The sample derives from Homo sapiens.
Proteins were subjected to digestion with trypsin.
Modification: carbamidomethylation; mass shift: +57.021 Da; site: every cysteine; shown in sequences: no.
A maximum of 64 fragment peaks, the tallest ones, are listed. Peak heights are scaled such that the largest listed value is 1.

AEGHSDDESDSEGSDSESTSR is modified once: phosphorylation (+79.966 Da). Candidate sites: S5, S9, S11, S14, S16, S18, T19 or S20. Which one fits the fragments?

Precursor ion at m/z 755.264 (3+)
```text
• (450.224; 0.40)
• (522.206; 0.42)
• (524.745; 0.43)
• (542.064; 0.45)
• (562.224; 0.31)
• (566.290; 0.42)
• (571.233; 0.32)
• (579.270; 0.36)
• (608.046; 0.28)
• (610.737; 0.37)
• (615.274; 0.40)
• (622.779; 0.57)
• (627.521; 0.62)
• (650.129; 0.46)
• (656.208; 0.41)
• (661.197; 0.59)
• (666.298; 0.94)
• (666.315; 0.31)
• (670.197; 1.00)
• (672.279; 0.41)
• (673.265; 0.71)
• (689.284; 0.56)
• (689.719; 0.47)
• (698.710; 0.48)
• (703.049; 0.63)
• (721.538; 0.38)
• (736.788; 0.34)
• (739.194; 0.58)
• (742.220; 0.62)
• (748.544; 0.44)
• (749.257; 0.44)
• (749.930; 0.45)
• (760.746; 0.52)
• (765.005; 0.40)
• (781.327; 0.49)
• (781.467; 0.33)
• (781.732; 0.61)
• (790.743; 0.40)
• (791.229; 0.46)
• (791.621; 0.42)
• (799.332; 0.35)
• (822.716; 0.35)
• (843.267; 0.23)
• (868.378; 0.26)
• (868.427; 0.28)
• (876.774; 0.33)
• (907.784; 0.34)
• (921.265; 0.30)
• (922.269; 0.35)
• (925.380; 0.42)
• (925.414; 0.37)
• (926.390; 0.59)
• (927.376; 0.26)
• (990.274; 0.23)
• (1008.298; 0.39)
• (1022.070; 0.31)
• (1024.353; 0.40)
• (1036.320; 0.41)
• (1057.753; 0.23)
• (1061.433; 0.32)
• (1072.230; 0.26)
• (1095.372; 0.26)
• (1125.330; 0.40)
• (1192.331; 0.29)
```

With the modification on S5 there is a fit to y14^2+ at 736.788 and b8 at 921.265; with it on S9 there is not. S5, not S11, is consistent with y11^2+ at 571.233, y14^2+ at 736.788 and b9 at 1008.298. With the modification on S5 there is a fit to b12^2+ at 670.197, b13^2+ at 698.710 and y9 at 925.380; with it on S14 there is not. It is on S5, making the peptide AEGHS[Phospho]DDESDSEGSDSESTSR.

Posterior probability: 95%
Fragment ions: 450.224: y4, 562.224: y11-18^2+, 571.233: y11^2+, 579.270: y5, 661.197: b12-18^2+, 666.298: y6, 670.197: b12^2+, 689.719: b13-18^2+, 698.710: b13^2+, 736.788: y14^2+, 742.220: b14^2+, 749.257: p-18^3+, 781.327: y7, 790.743: b15-18^2+, 843.267: b16^2+, 868.378: y8, 907.784: b17^2+, 921.265: b8, 922.269: b8 isotope, 925.380: y9, 990.274: b9-18, 1008.298: b9, 1036.320: b20-18^2+, 1192.331: b11-18